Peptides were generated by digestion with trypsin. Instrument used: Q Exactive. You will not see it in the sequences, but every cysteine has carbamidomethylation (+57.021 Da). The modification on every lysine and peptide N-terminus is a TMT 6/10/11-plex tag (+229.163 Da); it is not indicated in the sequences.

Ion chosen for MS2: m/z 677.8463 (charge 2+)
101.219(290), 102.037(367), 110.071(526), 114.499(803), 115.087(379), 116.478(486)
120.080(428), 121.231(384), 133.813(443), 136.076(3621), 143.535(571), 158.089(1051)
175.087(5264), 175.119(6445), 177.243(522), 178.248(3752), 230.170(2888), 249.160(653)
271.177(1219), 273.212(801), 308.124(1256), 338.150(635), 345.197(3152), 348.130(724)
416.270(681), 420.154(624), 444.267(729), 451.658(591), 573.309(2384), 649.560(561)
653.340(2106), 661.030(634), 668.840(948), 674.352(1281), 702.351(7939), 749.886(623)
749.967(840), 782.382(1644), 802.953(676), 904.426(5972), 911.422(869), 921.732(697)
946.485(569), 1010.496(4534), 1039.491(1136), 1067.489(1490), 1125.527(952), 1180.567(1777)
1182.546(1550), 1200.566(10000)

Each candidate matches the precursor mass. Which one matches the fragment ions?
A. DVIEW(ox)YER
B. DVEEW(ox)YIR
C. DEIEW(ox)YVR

Final answer: B, DVEEW(ox)YIR.

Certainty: highly likely, 90%
Peaks accounted for: 175.12 y1; 653.34 y4; 782.38 y5; 911.42 y6; 1010.50 y7; 345.20 b1; 444.27 b2; 573.31 b3; 702.35 b4; 904.43 b5; 1067.49 b6; 1180.57 b7; 271.18 y2-NH3; 416.27 a2; 674.35 a4; 1039.49 a6; 668.84 precursor-H2O^2; 136.08 Imm-Y; 230.17 whole tag